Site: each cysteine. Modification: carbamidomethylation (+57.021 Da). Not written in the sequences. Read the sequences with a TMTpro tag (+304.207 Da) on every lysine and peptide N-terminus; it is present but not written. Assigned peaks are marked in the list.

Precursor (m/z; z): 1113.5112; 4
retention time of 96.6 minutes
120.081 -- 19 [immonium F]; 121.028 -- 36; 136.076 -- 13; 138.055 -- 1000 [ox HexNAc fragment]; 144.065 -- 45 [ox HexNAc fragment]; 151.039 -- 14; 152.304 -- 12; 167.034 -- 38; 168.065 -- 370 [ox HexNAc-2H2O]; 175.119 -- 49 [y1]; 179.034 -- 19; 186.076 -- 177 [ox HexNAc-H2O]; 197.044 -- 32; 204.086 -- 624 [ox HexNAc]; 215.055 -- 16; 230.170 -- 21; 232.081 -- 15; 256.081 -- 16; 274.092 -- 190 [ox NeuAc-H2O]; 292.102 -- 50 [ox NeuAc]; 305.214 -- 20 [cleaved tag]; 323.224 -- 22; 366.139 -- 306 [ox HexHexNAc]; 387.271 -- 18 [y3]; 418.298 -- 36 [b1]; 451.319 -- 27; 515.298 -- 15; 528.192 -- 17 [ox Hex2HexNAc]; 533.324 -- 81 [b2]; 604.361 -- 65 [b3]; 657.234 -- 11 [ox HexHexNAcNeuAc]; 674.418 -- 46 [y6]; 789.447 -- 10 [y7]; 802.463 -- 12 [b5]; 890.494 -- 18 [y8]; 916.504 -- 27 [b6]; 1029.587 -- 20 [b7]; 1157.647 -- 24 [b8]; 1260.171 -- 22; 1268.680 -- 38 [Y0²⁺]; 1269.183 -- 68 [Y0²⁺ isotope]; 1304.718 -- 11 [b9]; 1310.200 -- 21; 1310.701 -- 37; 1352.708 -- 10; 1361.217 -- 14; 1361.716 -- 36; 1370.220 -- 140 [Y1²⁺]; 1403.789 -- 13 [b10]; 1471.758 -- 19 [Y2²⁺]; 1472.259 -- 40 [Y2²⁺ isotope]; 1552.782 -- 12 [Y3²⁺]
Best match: LDAPTNLQFVN(HexNAc4Hex5NeuAc1)ETDSTVLVR selected as M+1 (good, 90%)
Formula: C178[13C]7H302N32[15N]2O90; Theoretical neutral mass: 4449.0276 Da; Bond coverage: 14 of 19; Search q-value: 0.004; Protein match: Fibronectin (FN1, P02751); Residues: 997-1016

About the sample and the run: The sample analysed here came from Homo sapiens. Proteins were subjected to digestion with trypsin. Instrument: Orbitrap Exploris 480, HCD.